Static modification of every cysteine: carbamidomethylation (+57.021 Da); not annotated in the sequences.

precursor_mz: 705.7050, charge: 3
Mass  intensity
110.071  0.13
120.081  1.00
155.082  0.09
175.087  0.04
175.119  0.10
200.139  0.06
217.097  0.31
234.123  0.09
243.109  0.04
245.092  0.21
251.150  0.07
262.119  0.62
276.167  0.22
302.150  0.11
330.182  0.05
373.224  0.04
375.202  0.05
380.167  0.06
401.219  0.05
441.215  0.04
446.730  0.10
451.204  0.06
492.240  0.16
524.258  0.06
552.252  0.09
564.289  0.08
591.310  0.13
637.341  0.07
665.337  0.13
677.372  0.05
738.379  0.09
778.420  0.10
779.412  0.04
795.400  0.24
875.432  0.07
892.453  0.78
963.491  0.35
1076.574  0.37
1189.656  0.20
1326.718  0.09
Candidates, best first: {"FNLTANQHLLAPGFVSETR": "secure, 99%"}
Modified residues: none
Theoretical neutral mass: 2114.0909 Da
Precursor error: +1.1 ppm
Explained intensity: 82%
Measured neutral mass: 2114.093 Da
Stretches of unproven order: F1-N2, T4-Q7, S16-E17
Peak annotations:
mz,ion
110.071,imm. H
120.081,imm. F
155.082,PG internal
175.119,y1
234.123,a2
243.109,NQ internal
245.092,b2-17
251.150,HL internal
262.119,b2
276.167,y2
302.150,PGF internal
375.202,b3
380.167,NQH internal
401.219,PGFV internal
446.730,y8^2
451.204,ANQH internal
492.240,y4
591.310,y5
738.379,y6
795.400,y7
875.432,y8-17
892.453,y8
963.491,y9
1076.574,y10
1189.656,y11
1326.718,y12

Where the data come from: The sample: run type: standard. Fragmentation was carried out by HCD. No biological sample was used; the peptides were synthesised.